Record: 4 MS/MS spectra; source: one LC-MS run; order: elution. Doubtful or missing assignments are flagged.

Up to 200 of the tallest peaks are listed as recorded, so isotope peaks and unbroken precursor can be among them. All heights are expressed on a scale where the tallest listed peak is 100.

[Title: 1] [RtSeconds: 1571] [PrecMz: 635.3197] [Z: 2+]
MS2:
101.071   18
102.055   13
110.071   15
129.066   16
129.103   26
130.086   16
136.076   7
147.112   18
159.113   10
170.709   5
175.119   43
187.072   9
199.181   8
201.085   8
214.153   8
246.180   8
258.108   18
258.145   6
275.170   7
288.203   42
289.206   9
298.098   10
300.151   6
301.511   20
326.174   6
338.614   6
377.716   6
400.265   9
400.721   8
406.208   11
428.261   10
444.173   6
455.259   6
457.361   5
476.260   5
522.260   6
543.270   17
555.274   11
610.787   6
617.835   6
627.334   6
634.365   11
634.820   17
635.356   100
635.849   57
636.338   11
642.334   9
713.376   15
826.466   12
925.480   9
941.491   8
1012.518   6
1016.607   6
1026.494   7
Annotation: 147.112 [y1+], 246.180 [y2+], 406.208 [y3+], 543.270 [y4+], 642.334 [y5+], 713.376 [y6+], 826.466 [y7+], 941.491 [y8+], 1012.518 [y9+], 129.066 [b2+], 258.108 [b3+], 444.173 [b5+], 129.103 [y1-H2O+], 130.086 [y1-NH3+], 101.071 [a2+], 102.055 [immonium E], 110.071 [immonium H]
Peptide call: AGEADLAVHC(+57.02)VK
Confidence: 99%
Elemental formula: C53H88N16O18S
Termini: one end was not made by the enzyme

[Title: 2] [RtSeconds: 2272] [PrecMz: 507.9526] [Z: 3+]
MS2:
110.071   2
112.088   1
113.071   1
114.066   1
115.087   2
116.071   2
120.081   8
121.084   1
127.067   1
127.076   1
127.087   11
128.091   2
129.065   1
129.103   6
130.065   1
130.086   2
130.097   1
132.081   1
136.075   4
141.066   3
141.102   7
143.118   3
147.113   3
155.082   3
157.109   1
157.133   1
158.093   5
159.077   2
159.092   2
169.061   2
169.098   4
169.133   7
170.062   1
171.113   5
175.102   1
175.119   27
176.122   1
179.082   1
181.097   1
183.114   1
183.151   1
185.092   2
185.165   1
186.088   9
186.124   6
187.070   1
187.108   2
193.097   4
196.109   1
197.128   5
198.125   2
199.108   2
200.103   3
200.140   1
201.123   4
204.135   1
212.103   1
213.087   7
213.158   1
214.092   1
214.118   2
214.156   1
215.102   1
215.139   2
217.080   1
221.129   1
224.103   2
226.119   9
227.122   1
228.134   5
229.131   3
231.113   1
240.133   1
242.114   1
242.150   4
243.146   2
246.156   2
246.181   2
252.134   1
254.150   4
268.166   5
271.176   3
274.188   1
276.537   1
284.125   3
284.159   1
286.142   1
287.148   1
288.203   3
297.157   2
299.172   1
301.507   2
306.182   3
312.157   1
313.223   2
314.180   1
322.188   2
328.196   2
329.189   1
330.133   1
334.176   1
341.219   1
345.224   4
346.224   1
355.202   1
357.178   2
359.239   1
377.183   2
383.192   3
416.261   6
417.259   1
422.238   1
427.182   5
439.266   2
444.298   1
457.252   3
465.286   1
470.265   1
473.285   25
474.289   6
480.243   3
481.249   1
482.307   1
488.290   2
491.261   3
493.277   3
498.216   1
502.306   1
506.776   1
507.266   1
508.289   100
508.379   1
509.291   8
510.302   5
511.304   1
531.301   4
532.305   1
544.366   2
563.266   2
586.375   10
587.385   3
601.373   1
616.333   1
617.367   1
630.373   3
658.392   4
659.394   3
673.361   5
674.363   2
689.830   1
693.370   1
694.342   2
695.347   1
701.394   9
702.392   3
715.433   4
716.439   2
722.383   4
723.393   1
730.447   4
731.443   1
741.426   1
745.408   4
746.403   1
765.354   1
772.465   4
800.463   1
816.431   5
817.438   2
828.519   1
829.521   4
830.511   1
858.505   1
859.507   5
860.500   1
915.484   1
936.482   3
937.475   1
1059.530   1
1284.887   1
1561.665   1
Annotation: 175.119 [y1+], 246.156 [y2+], 345.224 [y3+], 416.261 [y4+], 473.285 [y5+], 701.394 [y7+], 800.463 [y8+], 915.484 [y9+], 243.146 [b2+], 439.266 [b4+], 510.302 [b5+], 722.383 [b7+], 936.482 [b9+], 157.109 [y1-H2O+], 158.093 [y1-NH3+], 229.131 [y2-NH3+], 328.196 [y3-NH3+], 226.119 [b2-NH3+], 113.071 [b2-H2O++], 322.188 [b3-H2O+], 422.238 [b4-NH3+], 493.277 [b5-NH3+], 482.307 [a5+], 228.134 [internal-GAV], 242.150 [internal-LGA], 268.166 [internal-PVA], 284.125 [internal-APD], 286.142 [internal-DLG], 299.172 [internal-GAVA], 312.157 [internal-PDV], 341.219 [internal-LGAV], 357.178 [internal-DLGA], 383.192 [internal-VAPD], 427.182 [internal-PDVD], 480.243 [internal-PVAPD], 112.088 [immonium R-NH3], 176.122 [y1+ isotope], 227.122 [b2-NH3+ isotope], 346.224 [y3+ isotope], 474.289 [y5+ isotope], 481.249 [internal-PVAPD isotope], 511.304 [b5+ isotope], 702.392 [y7+ isotope], 723.393 [b7+ isotope]
Peptide call: (+57.02)-GKPVAPDVDLGAVAR
Confidence: 60%
Other candidates: GK(+57.02)PVAPDVDLGAVAR (confidence 10%)
Same sequence; the site is what is uncertain.

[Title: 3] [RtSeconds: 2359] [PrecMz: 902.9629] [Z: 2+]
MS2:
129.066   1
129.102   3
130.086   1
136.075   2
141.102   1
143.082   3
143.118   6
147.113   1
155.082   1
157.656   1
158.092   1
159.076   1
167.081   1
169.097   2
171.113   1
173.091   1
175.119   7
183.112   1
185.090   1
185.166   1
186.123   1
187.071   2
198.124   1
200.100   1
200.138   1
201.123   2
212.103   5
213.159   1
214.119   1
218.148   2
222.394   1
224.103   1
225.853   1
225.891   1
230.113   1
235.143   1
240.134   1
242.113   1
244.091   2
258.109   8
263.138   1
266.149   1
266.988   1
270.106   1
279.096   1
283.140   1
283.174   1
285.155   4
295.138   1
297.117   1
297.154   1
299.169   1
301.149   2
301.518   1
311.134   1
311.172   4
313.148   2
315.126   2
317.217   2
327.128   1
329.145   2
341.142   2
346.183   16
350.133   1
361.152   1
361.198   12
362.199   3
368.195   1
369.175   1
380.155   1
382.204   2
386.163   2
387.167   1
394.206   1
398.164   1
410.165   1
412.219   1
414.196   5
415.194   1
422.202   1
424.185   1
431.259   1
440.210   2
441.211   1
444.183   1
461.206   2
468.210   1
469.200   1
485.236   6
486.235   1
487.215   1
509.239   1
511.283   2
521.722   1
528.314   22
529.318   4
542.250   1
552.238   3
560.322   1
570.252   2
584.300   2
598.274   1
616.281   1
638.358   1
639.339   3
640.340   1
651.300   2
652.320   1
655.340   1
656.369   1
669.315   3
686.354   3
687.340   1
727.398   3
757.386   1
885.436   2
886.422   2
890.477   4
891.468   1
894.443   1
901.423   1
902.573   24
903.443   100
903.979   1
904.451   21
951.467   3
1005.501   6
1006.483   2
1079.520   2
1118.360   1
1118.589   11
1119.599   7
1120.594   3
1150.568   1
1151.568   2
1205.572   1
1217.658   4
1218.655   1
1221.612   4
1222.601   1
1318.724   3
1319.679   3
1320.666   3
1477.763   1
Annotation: 147.113 [y1+], 218.148 [y2+], 317.217 [y3+], 431.259 [y4+], 528.314 [y5+], 656.369 [y6+], 727.398 [y7+], 890.477 [y8+], 1005.501 [y9+], 1118.589 [y10+], 1217.658 [y11+], 1318.724 [y12+], 143.082 [b2+], 258.109 [b3+], 329.145 [b4+], 386.163 [b5+], 487.215 [b6+], 687.340 [b8+], 129.102 [y1-H2O+], 130.086 [y1-NH3+], 200.138 [y2-H2O+], 201.123 [y2-NH3+], 511.283 [y5-NH3+], 639.339 [y6-NH3+], 311.134 [b4-H2O+], 469.200 [b6-H2O+], 570.252 [b7-H2O+], 669.315 [b8-H2O+], 230.113 [a3+], 301.149 [a4+], 894.443 [parent-NH3++], 244.091 [internal-DAG], 285.155 [internal-NVA], 297.154 [internal-AQP], 311.172 [internal-PNV], 350.133 [internal-DYA], 136.075 [immonium Y], 529.318 [y5+ isotope], 640.340 [y6-NH3+ isotope], 1119.599 [y10+ isotope], 1120.594 [y10+ 2nd isotope], 1218.655 [y11+ isotope]
Peptide call: AADAGTTVIDYAQPNVAK
Confidence: 99%
Elemental formula: C78H125N21O28
Termini: one end was not made by the enzyme

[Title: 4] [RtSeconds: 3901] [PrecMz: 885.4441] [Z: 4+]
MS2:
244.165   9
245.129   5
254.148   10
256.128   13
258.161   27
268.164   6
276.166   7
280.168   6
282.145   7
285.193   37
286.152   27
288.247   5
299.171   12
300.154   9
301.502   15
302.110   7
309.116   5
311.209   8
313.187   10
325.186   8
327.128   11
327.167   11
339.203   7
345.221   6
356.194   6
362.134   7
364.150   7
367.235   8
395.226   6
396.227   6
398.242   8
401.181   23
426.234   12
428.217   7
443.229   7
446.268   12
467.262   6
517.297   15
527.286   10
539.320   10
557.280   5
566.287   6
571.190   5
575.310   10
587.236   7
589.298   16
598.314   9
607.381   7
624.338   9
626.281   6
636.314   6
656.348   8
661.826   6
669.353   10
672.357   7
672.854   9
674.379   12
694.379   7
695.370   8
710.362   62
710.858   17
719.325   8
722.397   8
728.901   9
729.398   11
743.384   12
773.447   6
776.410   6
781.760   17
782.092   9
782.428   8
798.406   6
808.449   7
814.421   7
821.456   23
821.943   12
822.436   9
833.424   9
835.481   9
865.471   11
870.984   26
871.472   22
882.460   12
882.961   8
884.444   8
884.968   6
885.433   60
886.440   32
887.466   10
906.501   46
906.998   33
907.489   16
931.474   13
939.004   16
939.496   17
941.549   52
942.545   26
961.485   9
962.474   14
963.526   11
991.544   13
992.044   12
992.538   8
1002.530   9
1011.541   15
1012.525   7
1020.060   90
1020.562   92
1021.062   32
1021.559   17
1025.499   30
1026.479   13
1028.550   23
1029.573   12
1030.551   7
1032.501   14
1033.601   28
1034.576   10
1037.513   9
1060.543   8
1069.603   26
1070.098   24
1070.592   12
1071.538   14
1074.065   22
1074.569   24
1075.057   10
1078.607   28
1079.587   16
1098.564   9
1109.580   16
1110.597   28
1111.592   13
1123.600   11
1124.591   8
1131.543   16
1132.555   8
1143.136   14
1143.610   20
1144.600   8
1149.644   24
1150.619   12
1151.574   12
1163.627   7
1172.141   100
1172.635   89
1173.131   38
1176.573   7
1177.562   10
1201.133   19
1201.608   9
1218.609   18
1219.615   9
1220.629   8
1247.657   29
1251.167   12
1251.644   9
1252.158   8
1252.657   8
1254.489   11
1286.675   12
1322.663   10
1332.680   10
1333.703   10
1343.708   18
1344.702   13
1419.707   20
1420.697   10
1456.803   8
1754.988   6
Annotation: 276.166 [y2+], 446.268 [y4+], 575.310 [y5+], 674.379 [y6+], 773.447 [y7+], 941.549 [y9+], 1078.607 [y10+], 1149.644 [y11+], 1286.675 [y12+], 1343.708 [y13+], 672.357 [y13++], 1456.803 [y14+], 728.901 [y14++], 821.456 [y16++], 870.984 [y17++], 906.501 [y18++], 991.544 [y20++], 1020.060 [y21++], 1069.603 [y22++], 1143.136 [y23++], 1251.167 [y25++], 1332.680 [y26++], 286.152 [b2+], 401.181 [b3+], 587.236 [b5+], 1011.541 [y21-NH3++], 258.161 [a2+], 268.164 [internal-PAV], 282.145 [internal-VEA-H2O], 299.171 [internal-NAL], 300.154 [internal-VEA], 356.194 [internal-AVNA], 364.150 [internal-TDF], 367.235 [internal-PAVV], 398.242 [internal-IAVN], 672.854 [y13++ isotope], 729.398 [y14++ isotope], 906.998 [y18++ isotope], 942.545 [y9+ isotope], 992.044 [y20++ isotope], 992.538 [y20++ 2nd isotope], 1020.562 [y21++ isotope], 1021.062 [y21++ 2nd isotope], 1021.559 [y21++ 3rd isotope], 1070.098 [y22++ isotope], 1070.592 [y22++ 2nd isotope], 1344.702 [y13+ isotope]
Peptide call: VWDADGTEYTDFVGGIAVNALGHAHPAVVEAVTR picked at isotope +1
Confidence: 99%
Elemental formula: C158H237N43O50

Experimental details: Origin (species): Streptomyces peucetius subsp. caesius. Proteolysis: trypsin. Precursors were fragmented using HCD; instrument: Q Exactive HF.